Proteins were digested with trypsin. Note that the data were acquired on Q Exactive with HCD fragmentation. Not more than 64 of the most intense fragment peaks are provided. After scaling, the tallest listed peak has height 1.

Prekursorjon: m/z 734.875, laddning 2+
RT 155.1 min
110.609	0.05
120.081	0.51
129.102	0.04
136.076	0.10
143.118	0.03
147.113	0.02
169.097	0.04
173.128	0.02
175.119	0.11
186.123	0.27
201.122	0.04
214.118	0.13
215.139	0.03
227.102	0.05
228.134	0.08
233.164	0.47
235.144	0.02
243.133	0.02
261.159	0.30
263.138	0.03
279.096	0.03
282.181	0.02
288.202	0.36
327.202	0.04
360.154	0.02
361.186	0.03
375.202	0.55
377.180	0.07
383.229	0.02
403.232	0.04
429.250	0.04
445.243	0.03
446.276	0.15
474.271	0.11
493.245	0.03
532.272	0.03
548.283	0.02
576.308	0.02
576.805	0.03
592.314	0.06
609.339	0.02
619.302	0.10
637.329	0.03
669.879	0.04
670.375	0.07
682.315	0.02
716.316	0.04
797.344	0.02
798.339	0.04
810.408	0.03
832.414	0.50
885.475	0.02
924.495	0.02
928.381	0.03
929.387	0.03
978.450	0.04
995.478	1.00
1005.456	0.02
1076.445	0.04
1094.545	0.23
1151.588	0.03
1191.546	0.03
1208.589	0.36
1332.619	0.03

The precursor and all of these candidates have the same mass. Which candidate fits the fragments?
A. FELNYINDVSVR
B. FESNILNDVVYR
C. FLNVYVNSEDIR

FLNVYVNSEDIR, option C.

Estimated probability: 99%
Peak labels: y(1) (175.119) | y(2) (288.202) | y(3) (403.232) | y(4) (532.272) | y(5) (619.302) | y(7) (832.414) | y(8) (995.478) | y(9) (1094.545) | y(10) (1208.589) | b(2) (261.159) | b(3) (375.202) | b(4) (474.271) | b(5) (637.329) | y(6)-NH3 (716.316) | y(8)-NH3 (978.450) | a(2) (233.164) | a(4) (446.276) | a(5) (609.339) | NV-CO internal (186.123) | NV internal (214.118) | LN internal (228.134) | VY-CO internal (235.144) | VY internal (263.138) | LNV internal (327.202) | NVY internal (377.180) | imm F (120.081) | imm Y (136.076)